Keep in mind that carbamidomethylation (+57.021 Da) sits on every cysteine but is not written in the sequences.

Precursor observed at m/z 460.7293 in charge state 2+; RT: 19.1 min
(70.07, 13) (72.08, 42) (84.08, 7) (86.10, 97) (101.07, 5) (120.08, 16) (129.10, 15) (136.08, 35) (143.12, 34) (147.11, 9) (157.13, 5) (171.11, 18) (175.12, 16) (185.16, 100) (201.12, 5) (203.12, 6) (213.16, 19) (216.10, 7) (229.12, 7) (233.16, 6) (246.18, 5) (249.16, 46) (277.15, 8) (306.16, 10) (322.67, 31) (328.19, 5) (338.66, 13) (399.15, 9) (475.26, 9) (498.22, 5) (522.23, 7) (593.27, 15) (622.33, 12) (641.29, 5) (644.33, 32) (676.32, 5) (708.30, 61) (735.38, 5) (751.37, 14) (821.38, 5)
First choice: VIDASEMR
How sure: 0.99
Modifications: none
Theoretical neutral mass: 919.4433 Da
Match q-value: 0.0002
Protein: Methanethiol oxidase (PSYICH_LOCUS6523, A0A9P0CSW1)
Residues: 122-129
Taxon: Psylliodes chrysocephalus
Annotation: imm. V (72.08), imm. L/I (86.10), y1 (175.12), a2 (185.16), int(ID-CO) (201.12), b2 (213.16), int(ID) (229.12), y2 (306.16), b3 (328.19), y4 (522.23), y5 (593.27), y6 (708.30), y7 (821.38)

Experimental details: This sample is of Psylliodes chrysocephalus origin. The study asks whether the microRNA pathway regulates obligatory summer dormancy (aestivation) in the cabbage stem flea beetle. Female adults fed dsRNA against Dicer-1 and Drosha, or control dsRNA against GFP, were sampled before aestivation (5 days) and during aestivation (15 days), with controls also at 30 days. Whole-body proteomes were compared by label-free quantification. Recorded for this sample: material: whole body, adult females (pool of 4). Protein digestion was performed with trypsin. Which instrument and fragmentation? Q Exactive and HCD.